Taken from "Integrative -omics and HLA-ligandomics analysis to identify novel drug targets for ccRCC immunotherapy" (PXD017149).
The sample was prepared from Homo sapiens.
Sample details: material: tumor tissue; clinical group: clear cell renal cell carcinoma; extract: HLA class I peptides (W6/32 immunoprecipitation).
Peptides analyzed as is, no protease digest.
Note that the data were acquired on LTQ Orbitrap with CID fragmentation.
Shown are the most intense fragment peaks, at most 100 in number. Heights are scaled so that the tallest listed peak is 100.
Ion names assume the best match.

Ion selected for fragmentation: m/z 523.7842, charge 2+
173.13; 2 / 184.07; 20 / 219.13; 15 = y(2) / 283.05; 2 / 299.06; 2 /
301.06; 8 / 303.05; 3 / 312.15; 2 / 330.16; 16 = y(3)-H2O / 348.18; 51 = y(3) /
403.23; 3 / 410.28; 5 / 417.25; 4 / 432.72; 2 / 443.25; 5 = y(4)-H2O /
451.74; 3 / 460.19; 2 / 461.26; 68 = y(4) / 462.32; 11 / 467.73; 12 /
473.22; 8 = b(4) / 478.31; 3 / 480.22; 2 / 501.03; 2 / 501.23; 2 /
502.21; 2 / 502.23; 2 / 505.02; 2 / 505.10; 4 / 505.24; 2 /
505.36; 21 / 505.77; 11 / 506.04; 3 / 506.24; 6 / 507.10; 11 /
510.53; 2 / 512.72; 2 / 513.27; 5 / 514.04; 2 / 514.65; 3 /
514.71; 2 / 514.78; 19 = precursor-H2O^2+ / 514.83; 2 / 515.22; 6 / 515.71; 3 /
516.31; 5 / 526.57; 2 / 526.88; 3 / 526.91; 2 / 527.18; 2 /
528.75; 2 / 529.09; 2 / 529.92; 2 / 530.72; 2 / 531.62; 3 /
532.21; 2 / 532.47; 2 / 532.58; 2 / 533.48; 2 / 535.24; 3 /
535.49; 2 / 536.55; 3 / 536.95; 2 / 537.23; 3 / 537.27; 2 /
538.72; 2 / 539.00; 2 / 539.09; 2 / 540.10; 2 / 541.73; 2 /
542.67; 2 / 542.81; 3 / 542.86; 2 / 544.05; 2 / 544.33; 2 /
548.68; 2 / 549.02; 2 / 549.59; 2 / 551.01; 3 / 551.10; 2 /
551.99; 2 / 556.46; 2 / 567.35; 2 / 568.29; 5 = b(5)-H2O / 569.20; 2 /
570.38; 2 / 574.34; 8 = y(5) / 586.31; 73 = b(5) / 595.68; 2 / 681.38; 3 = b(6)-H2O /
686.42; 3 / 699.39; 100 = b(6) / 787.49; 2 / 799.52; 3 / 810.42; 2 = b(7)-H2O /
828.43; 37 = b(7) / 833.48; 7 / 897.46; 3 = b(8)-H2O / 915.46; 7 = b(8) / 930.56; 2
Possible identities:
#1 LETEILESL (prob. 99%)
Mods: none
Calculated monoisotopic mass: 1045.5543 Da
Precursor error: -0.4 ppm
Explained intensity: 59%
Cleavages seen: 5 of 8
Organism: Homo sapiens
Precursor neutral mass: 1045.554 Da
Looks chimeric with: VLFGLLREV [z=2] - y(3) 403.23, b(4) 417.25, y(4) 516.31, y(6) 686.42, b(7) 799.52, y(7) 833.48